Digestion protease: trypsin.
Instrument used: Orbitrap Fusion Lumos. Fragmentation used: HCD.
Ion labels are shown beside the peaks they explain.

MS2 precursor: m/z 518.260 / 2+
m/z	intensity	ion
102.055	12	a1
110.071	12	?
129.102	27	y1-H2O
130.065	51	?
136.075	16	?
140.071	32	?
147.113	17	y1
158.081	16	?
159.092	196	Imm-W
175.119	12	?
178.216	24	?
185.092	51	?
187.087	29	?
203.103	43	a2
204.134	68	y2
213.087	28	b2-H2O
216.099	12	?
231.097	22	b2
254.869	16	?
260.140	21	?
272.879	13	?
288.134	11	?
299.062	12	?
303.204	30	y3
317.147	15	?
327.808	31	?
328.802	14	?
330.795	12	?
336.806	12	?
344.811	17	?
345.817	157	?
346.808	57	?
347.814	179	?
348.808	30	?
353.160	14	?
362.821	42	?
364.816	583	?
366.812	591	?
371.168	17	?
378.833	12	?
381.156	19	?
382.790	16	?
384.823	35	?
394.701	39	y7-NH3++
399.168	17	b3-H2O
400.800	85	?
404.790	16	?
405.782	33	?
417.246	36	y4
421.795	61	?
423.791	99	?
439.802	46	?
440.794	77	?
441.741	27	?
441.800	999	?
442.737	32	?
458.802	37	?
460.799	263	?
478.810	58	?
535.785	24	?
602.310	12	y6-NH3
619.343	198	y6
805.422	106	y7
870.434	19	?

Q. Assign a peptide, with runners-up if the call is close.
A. {"ETWTTNVGK": 0.99}

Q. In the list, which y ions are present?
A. y1, y2, y3, y4, y6 and y7.

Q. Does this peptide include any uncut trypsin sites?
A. No.

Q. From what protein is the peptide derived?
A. Prothrombin (F2, A0A5F8AUQ8), residues 519 to 527; number of other genes with the same peptide: 1.

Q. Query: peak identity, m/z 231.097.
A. That's b2 at m/z 231.097, in other words the first 2 residues (ET), charge 1+.